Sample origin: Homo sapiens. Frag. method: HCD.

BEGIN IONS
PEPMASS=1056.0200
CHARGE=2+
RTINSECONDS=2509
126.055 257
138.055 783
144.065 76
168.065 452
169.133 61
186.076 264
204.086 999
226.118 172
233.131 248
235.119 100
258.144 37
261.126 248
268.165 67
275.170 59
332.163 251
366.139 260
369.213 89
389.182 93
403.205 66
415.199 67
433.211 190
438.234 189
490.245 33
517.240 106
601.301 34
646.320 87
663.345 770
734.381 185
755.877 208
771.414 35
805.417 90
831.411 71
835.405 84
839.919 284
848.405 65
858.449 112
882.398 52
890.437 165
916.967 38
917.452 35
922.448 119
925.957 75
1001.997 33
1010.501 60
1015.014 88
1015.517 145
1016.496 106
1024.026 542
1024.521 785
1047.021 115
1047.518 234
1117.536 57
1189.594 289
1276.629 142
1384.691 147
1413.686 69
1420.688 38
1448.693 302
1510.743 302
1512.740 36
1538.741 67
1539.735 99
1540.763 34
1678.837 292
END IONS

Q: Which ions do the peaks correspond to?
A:
1024.521 → precursor-CH4SO²⁺ 13C
663.345 → y5
1024.026 → precursor-CH4SO²⁺
1448.693 → b14
1510.743 → y13
1678.837 → y15
1189.594 → y10
839.919 → y15²⁺
332.163 → b3
233.131 → a2
261.126 → b2
1047.518 → precursor-NH3²⁺
755.877 → y13²⁺
433.211 → b4
438.234 → y3
734.381 → y6
226.118 → int PQ
890.437 → y16²⁺
1384.691 → b14-CH4SO
1276.629 → y11
922.448 → b9
1047.021 → precursor-H2O²⁺
858.449 → b9-CH4SO
517.240 → int PQYQ
235.119 → int PH
389.182 → int PQY
805.417 → y7
369.213 → b4-CH4SO
646.320 → y5-NH3
835.405 → b8
925.957 → y17²⁺
831.411 → y15-NH3²⁺
1413.686 → y12
415.199 → b4-H2O
268.165 → b3-CH4SO
403.205 → int PAPH
275.170 → y2
258.144 → y2-NH3
771.414 → b8-CH4SO
917.452 → y17-NH3²⁺
601.301 → b6

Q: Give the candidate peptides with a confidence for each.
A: M(+15.99)IATPAPHSPWTAAPQYQK
ID confidence: firm, 99%

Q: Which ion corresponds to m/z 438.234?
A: The ion at m/z 438.234 is y3, corresponding to the last 3 residues (YQK), charge 1+.

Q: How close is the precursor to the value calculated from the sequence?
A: theoretical_mz=1056.0226; error=-2.4 ppm.

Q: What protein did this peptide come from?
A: N-acetylglucosamine-6-sulfatase (GNS, P15586), residues 228 to 246.